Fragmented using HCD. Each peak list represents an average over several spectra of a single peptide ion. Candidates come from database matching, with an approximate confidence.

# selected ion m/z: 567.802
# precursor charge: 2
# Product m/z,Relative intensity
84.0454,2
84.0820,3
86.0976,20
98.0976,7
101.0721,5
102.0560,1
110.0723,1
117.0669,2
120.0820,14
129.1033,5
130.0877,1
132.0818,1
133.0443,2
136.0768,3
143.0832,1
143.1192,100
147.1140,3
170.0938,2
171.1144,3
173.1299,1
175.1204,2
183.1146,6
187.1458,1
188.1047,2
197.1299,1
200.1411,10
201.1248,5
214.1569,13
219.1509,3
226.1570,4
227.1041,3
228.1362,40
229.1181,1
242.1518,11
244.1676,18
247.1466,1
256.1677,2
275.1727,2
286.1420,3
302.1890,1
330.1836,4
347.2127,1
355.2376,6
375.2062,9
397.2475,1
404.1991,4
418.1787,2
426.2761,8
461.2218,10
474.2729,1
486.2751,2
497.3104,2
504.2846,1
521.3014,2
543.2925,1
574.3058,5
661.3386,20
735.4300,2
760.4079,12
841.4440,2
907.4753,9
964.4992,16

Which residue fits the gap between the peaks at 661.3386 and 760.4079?
For a gap of 99.0693, the match is valine (V), with residue mass 99.0684.

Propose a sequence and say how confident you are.
- (cam)-IGFVSLGC(cam)PK (almost certain)

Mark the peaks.
84.08 is K-NH3 immonium; 86.10 is L/I immonium; 120.08 is F immonium; 129.10 is y(1)-H2O; 130.09 is y(1)-NH3; 133.04 is C(cam) immonium; 143.12 is a(1); 147.11 is y(1); 171.11 is b(1); 173.13 is internal SL-CO; 183.11 is internal SL-H2O; 200.14 is a(2); 201.12 is internal SL; 219.15 is internal FV-CO; 226.16 is y(2)-H2O; 228.14 is b(2); 244.17 is y(2); 247.15 is internal FV; 347.21 is a(3); 375.21 is b(3); 404.20 is y(3); 418.18 is internal SLGC(cam); 461.22 is y(4); 474.27 is b(4); 543.29 is b(5)-H2O; 574.31 is y(5); 661.34 is y(6); 760.41 is y(7); 907.48 is y(8); 964.50 is y(9)